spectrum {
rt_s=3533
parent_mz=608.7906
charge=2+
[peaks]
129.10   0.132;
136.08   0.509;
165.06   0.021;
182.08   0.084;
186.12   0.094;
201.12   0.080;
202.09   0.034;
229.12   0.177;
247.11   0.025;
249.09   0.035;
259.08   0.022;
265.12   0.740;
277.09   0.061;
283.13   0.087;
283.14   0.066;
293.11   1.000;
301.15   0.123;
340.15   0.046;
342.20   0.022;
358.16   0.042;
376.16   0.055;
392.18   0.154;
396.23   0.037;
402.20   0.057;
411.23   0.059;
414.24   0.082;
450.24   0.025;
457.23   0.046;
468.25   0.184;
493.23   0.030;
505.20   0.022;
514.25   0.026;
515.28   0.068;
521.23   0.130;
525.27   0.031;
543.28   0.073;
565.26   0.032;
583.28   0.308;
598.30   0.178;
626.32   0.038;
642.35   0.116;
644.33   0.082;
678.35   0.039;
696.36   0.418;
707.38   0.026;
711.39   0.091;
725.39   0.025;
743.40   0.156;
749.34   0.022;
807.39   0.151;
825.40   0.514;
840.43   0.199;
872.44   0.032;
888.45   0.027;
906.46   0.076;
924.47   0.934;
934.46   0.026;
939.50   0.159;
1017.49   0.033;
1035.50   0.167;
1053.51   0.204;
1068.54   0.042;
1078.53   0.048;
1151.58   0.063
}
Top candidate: YEVEIDGKTY
Est. probability: 99%
Other possibilities: nothing close
Theoretical neutral mass: 1215.5659 Da
Mass error: +0.6 ppm
Explained intensity: 77%
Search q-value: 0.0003
Protein match: Methionine aminopeptidase 2 (METAP2, P50579)
Location: 311-320
Species: Homo sapiens
Stretches of unproven order: none
Matched peaks:
b2 293.11
y8 924.47
a2 265.12
y7 825.40
imm(Y) 136.08
y6 696.36
y5 583.28
y9 1053.51
y4 468.25
int EV 229.12
b9 1035.50
b3 392.18
y7-H2O 807.39
b4 521.23
int DGK 301.15
int GK 186.12
y2 283.13
y1 182.08
int IDGK 414.24
int EV-CO 201.12
y8-H2O 906.46
y3 411.23
int DGKT 402.20
int EVE-H2O 340.15
int VEID 457.23
int EVE 358.16
y6-H2O 678.35
b9-H2O 1017.49
y5-H2O 565.26
a4 493.23
b8 934.46
y4-H2O 450.24
b6 749.34
int VEI 342.20

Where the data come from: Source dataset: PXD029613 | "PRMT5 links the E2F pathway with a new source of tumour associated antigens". Organism(s): Homo sapiens. Conditions of this sample: strain: HCT116; material: colon cancer cells. No protease was used to prepare these peptides. The experiment used Orbitrap Fusion Lumos as its mass spectrometer.